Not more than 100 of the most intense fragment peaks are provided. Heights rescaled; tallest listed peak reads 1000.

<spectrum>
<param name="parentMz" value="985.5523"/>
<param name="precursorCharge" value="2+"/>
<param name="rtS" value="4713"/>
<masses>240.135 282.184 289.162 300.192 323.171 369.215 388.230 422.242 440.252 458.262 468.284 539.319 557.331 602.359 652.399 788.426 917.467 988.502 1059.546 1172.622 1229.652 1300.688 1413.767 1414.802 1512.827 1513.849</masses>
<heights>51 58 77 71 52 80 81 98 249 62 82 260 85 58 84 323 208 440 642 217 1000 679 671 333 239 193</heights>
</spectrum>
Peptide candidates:
1. ASVSLVIAGLAAEGETIVNR	99%
Mods: none; Molecular formula: C85H148N24O29; Calculated monoisotopic mass: 1969.0844 Da; Error: +2.9 ppm; Bonds covered: 12 of 19; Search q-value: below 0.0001; Protein: UDP-N-acetylglucosamine 1-carboxyvinyltransferase (murA, Q57F97); Location: 383-402; Measured neutral mass: 1969.090 Da; Order taken from the database: A1-L5, G14-E15, T16-I17, N19-R20
Fragment ions: 1229.65 (y12), 1300.69 (y13), 1413.77 (y14), 1059.55 (y10), 988.50 (y9), 788.43 (y7), 539.32 (b6-18), 440.25 (b5-18), 1512.83 (y15), 1172.62 (y11), 917.47 (y8), 557.33 (b6), 652.40 (b7-18), 388.23 (y3), 289.16 (y2), 300.19 (int VSL), 458.26 (b5), 282.18 (int VSL-18), 602.36 (y5), 240.14 (b3-18)

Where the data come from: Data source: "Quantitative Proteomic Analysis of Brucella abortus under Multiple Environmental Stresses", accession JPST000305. Organism(s): Brucella abortus. Sample details: strain: 104-M; material: cells. Peptides were produced with trypsin as the protease. The peptides were measured on Q Exactive.